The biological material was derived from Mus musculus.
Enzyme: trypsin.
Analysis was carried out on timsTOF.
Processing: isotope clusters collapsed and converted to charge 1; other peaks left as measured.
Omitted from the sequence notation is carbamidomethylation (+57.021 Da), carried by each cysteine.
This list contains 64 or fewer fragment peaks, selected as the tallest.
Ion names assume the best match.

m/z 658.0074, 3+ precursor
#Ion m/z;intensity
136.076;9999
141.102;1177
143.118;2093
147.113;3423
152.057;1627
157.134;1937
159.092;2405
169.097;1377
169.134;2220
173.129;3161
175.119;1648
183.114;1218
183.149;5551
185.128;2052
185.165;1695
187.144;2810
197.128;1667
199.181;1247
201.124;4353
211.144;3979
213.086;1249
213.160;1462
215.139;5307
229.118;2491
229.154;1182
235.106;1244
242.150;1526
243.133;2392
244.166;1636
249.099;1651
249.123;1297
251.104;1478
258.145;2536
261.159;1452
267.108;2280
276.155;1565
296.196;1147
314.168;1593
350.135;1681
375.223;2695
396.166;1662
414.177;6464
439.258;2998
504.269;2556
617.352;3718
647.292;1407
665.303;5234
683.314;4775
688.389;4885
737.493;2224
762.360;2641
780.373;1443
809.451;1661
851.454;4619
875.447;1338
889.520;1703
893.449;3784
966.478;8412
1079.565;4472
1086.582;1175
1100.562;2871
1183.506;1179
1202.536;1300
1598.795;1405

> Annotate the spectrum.
y1+ +K = 147.11, y2+ +E = 276.16, y3+ +V = 375.22, y4+ +E = 504.27, y5+ +L = 617.35, y6+ +A = 688.39, y7+ +Y = 851.45, y8+ +D = 966.48, y9+ +L = 1079.57, b2+ +Q[Deamidated]H = 267.11, b3+ +F = 414.18, b6+ +PAT = 683.31, b7+ +P = 780.37, b8+ +L = 893.45, y2-H2O+ = 258.15, b2-H2O+ = 249.10, b3-H2O+ = 396.17, b6-H2O+ = 665.30, b7-H2O+ = 762.36, b8-H2O+ = 875.45, int(PA-CO) = 141.10, int(AL-CO) = 157.13, int(PA) = 169.10, int(PL-CO) = 183.15, int(AL) = 185.13, int(LD-CO) = 201.12, int(PL) = 211.14, int(LE-CO) = 215.14, int(LD) = 229.12, int(YA) = 235.11, int(LE) = 243.13, int(DYA) = 350.14, int(PLLD) = 439.26, imm. Y = 136.08

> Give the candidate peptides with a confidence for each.
1) Q[Deamidated]HFPATPLLDYALEVEK	high

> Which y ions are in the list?
y1, y2, y3, y4, y5, y6, y7, y8 and y9.